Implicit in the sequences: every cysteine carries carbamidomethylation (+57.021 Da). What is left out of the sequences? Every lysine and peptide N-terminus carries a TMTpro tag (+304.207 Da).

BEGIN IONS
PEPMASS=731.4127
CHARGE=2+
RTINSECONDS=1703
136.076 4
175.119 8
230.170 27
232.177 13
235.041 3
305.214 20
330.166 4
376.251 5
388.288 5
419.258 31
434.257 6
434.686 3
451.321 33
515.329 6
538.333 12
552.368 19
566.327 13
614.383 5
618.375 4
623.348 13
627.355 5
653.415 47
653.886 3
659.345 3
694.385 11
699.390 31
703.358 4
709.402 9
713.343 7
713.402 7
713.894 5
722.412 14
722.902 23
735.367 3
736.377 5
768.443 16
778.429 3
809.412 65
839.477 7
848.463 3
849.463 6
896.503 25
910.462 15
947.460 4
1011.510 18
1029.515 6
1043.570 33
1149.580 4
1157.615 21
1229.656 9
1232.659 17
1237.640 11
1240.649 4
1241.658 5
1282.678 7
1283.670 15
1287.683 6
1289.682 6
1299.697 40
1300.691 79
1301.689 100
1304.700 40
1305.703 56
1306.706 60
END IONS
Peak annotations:
451.321  y1
552.368  y2
653.415  y3
768.443  y4
839.477  y5
896.503  y6
1043.570  y7
419.258  b1
566.327  b2
623.348  b3
694.385  b4
809.412  b5
910.462  b6
1011.510  b7
538.333  a2
722.412  prec-H2O++
722.902  prec-NH3++
305.214  tag ion
Best hit: NFGADTTK
Conf.: near certain, 99%
Modified residues: only the fixed ones | Chemical formula: C52[13C]14H106N12[15N]4O20 | Calculated monoisotopic mass: 1460.8120 Da | Share of listed intensity explained: 38% | Cleavages seen: 7 of 7 | From protein: PITH domain-containing protein 1 (Pithd1, Q8BWR2) | Position in protein: 159-166 | Neutral mass: 1460.811 Da

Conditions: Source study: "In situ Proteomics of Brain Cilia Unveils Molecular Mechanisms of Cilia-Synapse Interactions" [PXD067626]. Sample: Mus musculus. Proximity biotinylation with an Arl13b-TurboID knock-in mouse was used to map the proteome of primary cilia in brain and compare it with kidney cilia. Streptavidin-enriched biotinylated proteins from TurboID and control tissues were quantified by multiplexed TMTpro proteomics after high-pH fractionation. The sample: extract: streptavidin-enriched biotinylated proteins; fraction: fraction 6. Digestion: trypsin. Fragmentation technique: HCD.